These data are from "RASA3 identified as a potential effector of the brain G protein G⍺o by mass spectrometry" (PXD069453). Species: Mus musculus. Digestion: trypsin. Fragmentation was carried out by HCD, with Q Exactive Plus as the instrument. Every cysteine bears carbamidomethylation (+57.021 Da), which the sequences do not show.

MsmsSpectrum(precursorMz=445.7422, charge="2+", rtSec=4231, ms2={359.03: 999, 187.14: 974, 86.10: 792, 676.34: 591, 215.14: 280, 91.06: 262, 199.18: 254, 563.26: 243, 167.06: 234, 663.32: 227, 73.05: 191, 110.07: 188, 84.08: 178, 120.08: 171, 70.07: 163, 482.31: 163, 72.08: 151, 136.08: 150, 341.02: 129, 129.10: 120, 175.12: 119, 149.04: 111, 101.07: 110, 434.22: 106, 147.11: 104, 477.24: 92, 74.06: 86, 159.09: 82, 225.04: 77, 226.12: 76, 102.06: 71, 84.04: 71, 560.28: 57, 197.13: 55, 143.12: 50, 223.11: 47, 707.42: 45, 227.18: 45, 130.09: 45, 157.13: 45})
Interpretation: TLLECVR - 98%
Theoretical neutral mass: 889.4691 Da | Matched intensity: 48% | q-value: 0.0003 | Source protein: Vacuolar protein sorting-associated protein 51 homolog (Vps51, Q3UVL4) | Protein positions: 710-716 | Species: Mus musculus | Measured neutral mass: 889.470 Da | Stretches of unproven order: T1-L2, C5-V6
Marked peaks: 72.08 = imm V | 74.06 = a1+ | 84.04 = imm E-H2O | 86.10 = imm L/I | 102.06 = imm E | 175.12 = y1+ | 187.14 = a2+ | 197.13 = b2-H2O+ | 199.18 = internal LL-CO | 215.14 = b2+ | 227.18 = internal LL | 434.22 = y3+ | 563.26 = y4+ | 676.34 = y5+